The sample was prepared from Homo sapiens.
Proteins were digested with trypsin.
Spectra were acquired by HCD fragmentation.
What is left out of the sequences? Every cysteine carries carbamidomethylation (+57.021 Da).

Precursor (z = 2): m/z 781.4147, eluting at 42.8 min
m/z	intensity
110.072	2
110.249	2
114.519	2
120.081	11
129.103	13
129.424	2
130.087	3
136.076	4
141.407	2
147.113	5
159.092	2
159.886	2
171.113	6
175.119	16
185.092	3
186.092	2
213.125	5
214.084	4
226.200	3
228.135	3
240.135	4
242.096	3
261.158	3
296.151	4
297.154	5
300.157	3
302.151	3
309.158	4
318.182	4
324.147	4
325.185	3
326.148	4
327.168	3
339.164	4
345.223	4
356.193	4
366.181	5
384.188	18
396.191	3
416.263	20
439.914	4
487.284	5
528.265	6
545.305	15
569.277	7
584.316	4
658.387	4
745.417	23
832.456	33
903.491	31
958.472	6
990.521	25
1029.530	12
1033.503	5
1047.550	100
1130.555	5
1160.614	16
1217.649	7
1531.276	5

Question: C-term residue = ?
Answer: Residue: arginine (R).

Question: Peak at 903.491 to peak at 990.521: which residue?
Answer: The distance between the peaks is 87.030, which fits the residue mass of serine (S), 87.032.

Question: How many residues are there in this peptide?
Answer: It contains 17 residues.

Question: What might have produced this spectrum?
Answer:
1) LGSSGLGSASSIQ(+0.98)AAVR: 99%

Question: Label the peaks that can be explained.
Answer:
| m/z | ion |
|---|---|
| 171.113 | b(2) |
| 175.119 | y(1) |
| 228.135 | internal GLG |
| 240.135 | b(3)-H2O |
| 327.168 | b(4)-H2O |
| 345.223 | y(3) |
| 384.188 | b(5)-H2O |
| 416.263 | y(4) |
| 545.305 | y(5) |
| 658.387 | y(6) |
| 745.417 | y(7) |
| 832.456 | y(8) |
| 903.491 | y(9) |
| 990.521 | y(10) |
| 1029.530 | y(11)-H2O |
| 1047.550 | y(11) |
| 1217.649 | y(13) |

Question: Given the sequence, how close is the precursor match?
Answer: The error is +2.6 ppm relative to the theoretical m/z of 781.4127.

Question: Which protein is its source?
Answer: E3 ubiquitin-protein ligase HUWE1 (HUWE1, Q7Z6Z7), residues 3750 to 3766.